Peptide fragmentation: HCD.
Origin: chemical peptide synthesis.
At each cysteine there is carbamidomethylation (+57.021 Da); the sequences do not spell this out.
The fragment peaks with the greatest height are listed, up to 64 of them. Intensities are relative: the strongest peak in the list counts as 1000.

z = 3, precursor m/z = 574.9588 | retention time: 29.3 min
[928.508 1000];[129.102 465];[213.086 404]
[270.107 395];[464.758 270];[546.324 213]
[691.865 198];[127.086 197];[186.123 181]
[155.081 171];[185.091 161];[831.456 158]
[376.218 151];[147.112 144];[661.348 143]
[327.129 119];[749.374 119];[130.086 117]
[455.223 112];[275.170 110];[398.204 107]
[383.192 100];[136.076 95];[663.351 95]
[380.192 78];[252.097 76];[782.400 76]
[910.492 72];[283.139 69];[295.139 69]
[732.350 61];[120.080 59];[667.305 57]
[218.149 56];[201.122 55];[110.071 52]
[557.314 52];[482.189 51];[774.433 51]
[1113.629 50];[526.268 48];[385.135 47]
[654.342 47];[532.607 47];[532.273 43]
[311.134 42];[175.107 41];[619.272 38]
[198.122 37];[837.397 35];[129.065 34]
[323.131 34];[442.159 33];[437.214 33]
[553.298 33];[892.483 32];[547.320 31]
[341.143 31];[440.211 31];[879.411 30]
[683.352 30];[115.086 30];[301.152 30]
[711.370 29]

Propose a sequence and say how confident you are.
AGPDGPDGKPGIDGLTGAK
Probability: 0.99

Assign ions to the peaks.
int(GP-28) 127.086, b2 129.065, y1-18 129.102, y1-17 130.086, y1 147.112, int(GP) 155.081, int(PD-28) 185.091, int(GK) 186.123, a3 198.122, y2-17 201.122, int(PD) 213.086, y2 218.149, int(GPD) 270.107, y3 275.170, int(DGK) 301.152, b4-18 323.131, int(GPDG) 327.129, b4 341.143, y4 376.218, int(PGID) 383.192, int(DGPD) 385.135, int(PDGK) 398.204, int(PGIDG) 440.211, y10^2+ 464.758, int(PDGPD) 482.189, y17^3+ 532.273, y17^3+ isotope 532.607, y6 546.324, int(PGIDGL) 553.298, y12^2+ 557.314, y14-18^2+ 654.342, y7 661.348, y14^2+ 663.351, y15-17^2+ 683.352, y15^2+ 691.865, y16^2+ 749.374, y8 774.433, y9 831.456, y10-18 910.492, y10 928.508, y12 1113.629